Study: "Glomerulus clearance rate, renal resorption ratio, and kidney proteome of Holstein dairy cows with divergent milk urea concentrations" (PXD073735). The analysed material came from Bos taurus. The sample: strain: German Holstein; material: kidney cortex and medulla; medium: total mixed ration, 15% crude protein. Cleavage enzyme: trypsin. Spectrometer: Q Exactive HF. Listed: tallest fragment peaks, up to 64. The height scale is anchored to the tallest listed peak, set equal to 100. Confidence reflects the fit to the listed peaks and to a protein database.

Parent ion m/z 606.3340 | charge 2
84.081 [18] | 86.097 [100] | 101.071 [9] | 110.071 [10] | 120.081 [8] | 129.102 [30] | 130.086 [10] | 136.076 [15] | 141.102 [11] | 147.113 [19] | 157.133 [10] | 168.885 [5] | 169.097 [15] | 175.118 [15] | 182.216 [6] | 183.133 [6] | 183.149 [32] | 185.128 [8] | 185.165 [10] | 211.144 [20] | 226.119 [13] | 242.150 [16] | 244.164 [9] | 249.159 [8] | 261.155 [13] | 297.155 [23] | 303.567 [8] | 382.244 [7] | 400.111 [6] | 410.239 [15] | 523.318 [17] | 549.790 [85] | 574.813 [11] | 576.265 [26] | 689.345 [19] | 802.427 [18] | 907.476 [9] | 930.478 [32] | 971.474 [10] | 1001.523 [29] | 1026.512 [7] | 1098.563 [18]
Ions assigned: 147.113 -> y1, 261.155 -> y2, 576.265 -> y5, 689.345 -> y6, 802.427 -> y7, 930.478 -> y9, 1001.523 -> y10, 1098.563 -> y11, 549.790 -> y11 2+, 211.144 -> b2, 410.239 -> b5, 523.318 -> b6, 129.102 -> y1-H2O, 130.086 -> y1-NH3, 183.149 -> a2, 382.244 -> a5, 141.102 -> internal PA-CO, 157.133 -> internal AL-CO, 169.097 -> internal PA, 185.128 -> internal AL, 226.119 -> internal PAG, 242.150 -> internal GAL, 297.155 -> internal PAGA, 84.081 -> immonium K-NH3, 86.097 -> immonium L/I
Sequence: LPAGALLGEENK, 0.99
PTMs: none
Molecular formula: C53H90N14O18
Monoisotopic mass: 1210.6558 Da
Matched intensity: 80%
Cleavages seen: 8 of 11
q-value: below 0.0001
Species: Bos taurus
Measured neutral mass: 1210.653 Da
Stretches of unproven order: G4-A5, G8-E10